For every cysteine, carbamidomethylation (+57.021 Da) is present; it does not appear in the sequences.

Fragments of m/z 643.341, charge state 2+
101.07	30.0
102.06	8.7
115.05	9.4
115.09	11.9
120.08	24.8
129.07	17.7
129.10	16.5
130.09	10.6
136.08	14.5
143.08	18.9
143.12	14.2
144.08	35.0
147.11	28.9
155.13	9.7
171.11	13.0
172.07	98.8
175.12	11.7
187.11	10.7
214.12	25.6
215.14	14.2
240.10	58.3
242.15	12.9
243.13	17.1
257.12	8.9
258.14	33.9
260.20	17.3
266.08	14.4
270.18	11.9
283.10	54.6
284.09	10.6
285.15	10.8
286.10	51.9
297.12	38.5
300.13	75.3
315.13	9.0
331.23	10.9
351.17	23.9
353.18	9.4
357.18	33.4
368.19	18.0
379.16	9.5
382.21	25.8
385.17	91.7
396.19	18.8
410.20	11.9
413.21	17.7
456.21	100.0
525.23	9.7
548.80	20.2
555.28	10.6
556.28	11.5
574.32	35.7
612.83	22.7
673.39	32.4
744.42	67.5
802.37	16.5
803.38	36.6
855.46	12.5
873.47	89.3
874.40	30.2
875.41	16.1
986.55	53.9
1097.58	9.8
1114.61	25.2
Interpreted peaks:
* 101.07 = immonium Q
* 102.06 = immonium E
* 129.10 = y1-H2O
* 130.09 = y1-NH3
* 143.12 = int. AV-CO
* 144.08 = a1
* 147.11 = y1
* 171.11 = int. AV
* 172.07 = b1
* 214.12 = int. VN
* 215.14 = int. LE-CO
* 242.15 = int. QL
* 243.13 = int. LE
* 260.20 = y2
* 283.10 = b2-NH3
* 285.15 = int. AVN
* 297.12 = int. NEA-H2O
* 300.13 = b2
* 315.13 = int. NEA
* 331.23 = y3
* 396.19 = b3-NH3
* 413.21 = b3
* 525.23 = b4-NH3
* 548.80 = y10-H2O²⁺
* 574.32 = y5
* 673.39 = y6
* 744.42 = y7
* 855.46 = y8-H2O
* 873.47 = y8
* 986.55 = y9
* 1097.58 = y10-NH3
* 1114.61 = y10
Possible identities:
#1 (+43.01)-QQLEAVNEAIK (99%)
Molecular formula: C54H92N16O20 | Calculated monoisotopic mass: 1284.6674 Da | Explained intensity: 54% | From protein: Structural maintenance of chromosomes protein 2 (SMC2, O95347) | Location: 838-848 | Organism: Homo sapiens | Precursor neutral mass: 1284.667 Da

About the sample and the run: In terms of species, the sample is from Homo sapiens. The sample: material: cells; strain: 143B.TK- and its rho0 derivative (mixed); method: SILAC labelling, Q Exactive; silac mix: rho0 cells versus parental 143B.TK- cells. Enzyme: trypsin. Fragmentation method: HCD.